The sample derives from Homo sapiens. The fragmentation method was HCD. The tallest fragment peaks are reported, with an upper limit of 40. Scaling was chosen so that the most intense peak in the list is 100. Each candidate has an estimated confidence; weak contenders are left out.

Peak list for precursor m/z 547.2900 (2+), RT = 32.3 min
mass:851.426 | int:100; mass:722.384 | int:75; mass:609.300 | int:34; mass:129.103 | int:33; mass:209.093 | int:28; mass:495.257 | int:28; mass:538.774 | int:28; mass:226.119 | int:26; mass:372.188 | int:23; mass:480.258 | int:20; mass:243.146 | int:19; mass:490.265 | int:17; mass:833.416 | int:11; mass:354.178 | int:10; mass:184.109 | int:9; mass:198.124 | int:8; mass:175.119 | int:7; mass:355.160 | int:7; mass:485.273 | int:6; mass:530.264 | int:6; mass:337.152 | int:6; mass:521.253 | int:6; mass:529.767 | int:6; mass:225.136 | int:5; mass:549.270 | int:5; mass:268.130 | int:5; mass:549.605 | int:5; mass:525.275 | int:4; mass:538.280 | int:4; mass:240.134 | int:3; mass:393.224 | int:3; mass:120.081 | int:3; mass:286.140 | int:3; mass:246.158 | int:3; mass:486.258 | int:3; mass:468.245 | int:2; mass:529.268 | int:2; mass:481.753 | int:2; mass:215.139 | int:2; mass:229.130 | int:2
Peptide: NKEIESFAR (prob. 99%)
Modifications: none | Formula: C47H76N14O16 | Calculated mass: 1092.5564 Da | Mass error: +8.3 ppm | Taxon: Homo sapiens | Precursor neutral mass: 1092.565 Da | Residues whose order the peaks leave open: none
Marked peaks:
| m/z | ion |
|---|---|
| 120.081 | imm. F |
| 175.119 | y1 |
| 225.136 | b2-H2O |
| 226.119 | b2-NH3 |
| 229.130 | y2-NH3 |
| 243.146 | b2 |
| 246.158 | y2 |
| 354.178 | b3-H2O |
| 355.160 | b3-NH3 |
| 372.188 | b3 |
| 393.224 | y3 |
| 468.245 | b4-NH3 |
| 480.258 | y4 |
| 481.753 | y8-NH3²⁺ |
| 485.273 | b4 |
| 490.265 | y8²⁺ |
| 538.280 | parent-H2O²⁺ |
| 538.774 | parent-NH3²⁺ |
| 609.300 | y5 |
| 722.384 | y6 |
| 833.416 | y7-H2O |
| 851.426 | y7 |